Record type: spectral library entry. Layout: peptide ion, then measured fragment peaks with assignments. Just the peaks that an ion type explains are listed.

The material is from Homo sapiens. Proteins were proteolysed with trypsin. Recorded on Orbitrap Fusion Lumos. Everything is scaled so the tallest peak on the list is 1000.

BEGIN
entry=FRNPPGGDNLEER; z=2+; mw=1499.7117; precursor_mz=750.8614
158.092   52 <y1-NH3>
175.119   418 <y1>
287.149   383 <b2-NH3>
304.164   600 <y2>
390.226   190 <a3>
401.193   136 <b3-NH3>
418.219   577 <b3>
493.732   142 <y9²⁺>
542.257   345 <y10²⁺>
546.296   102 <y4>
643.299   77 <y5-NH3>
660.331   493 <y5>
741.865   85 <precursor-H2O²⁺>
742.353   161 <precursor-NH3²⁺>
841.391   523 <b8>
889.388   139 <y8>
955.437   182 <b9>
986.449   414 <y9>
1065.496   90 <y10-H2O>
1066.483   149 <y10-NH3>
1068.523   90 <b10>
1083.500   1000 <y10>
1169.573   178 <a11>
1180.538   126 <b11-NH3>
1197.553   862 <b11>
1326.599   268 <b12>
END
Confidence in the match: very strong, 99%

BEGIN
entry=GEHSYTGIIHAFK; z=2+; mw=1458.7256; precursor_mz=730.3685
129.101   1000 <y1-H2O>
136.075   232 <imm. Y>
147.113   591 <y1>
294.181   397 <y2>
306.119   494 <b3-H2O>
324.131   546 <b3>
365.218   585 <y3>
411.161   675 <b4>
502.279   559 <y4>
637.338   642 <y11²⁺>
721.870   366 <precursor-NH3²⁺>
785.469   423 <y7>
845.386   323 <b8>
886.505   387 <y8>
958.459   467 <b9>
1049.569   576 <y9>
1095.525   392 <b10>
1136.604   930 <y10>
END
Confidence in the match: very strong, 99%